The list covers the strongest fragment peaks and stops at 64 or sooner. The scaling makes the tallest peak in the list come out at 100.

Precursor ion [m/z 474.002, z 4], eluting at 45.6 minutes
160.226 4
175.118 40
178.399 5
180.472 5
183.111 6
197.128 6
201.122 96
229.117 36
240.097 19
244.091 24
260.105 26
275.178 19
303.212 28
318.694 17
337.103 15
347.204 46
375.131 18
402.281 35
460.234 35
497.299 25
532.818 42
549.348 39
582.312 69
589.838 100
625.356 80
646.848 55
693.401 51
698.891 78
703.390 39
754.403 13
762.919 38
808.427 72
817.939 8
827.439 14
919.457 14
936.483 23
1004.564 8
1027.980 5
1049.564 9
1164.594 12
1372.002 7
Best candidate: MQDILKDIQDGSFVKR
How sure: confident
Modified residues: none | Formula: C82H137N23O26S | Matched intensity: 57% | Bond coverage: 14 of 15 | From protein: Ketol-acid reductoisomerase (NADP(+)) (ilvC, A0QUX8) | Protein positions: 276-291 | Organism: Mycolicibacterium smegmatis | Observed mass: 1891.979 Da
Fragment assignments: [(201.122, "DI-CO internal"), (808.427, "y7"), (646.848, "y11^2"), (693.401, "y6"), (347.204, "y6^2"), (175.118, "y1"), (549.348, "y4"), (703.390, "y12^2"), (229.117, "DI internal"), (402.281, "y3"), (460.234, "y8-NH3^2"), (303.212, "y2"), (260.105, "b2"), (244.091, "QD internal"), (936.483, "y8"), (275.178, "y4^2"), (375.131, "b3"), (318.694, "y5^2"), (919.457, "y8-NH3"), (1164.594, "y10"), (1049.564, "y9")]

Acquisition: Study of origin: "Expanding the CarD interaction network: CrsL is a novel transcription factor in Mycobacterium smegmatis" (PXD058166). The specimen is from Mycolicibacterium smegmatis. Conditions of this sample: material: cells; genotype: CarD-FLAG; treatment: anhydrotetracycline induction; dose: 1 ng/mL anhydrotetracycline; time: stationary phase (24 h); medium: Middlebrook 7H9 with 0.2% glycerol and 0.05% Tween 80; extract: anti-FLAG immunoprecipitation eluate. The proteins had been digested by trypsin. Fragmentation was carried out by HCD, with Orbitrap Fusion Lumos as the instrument.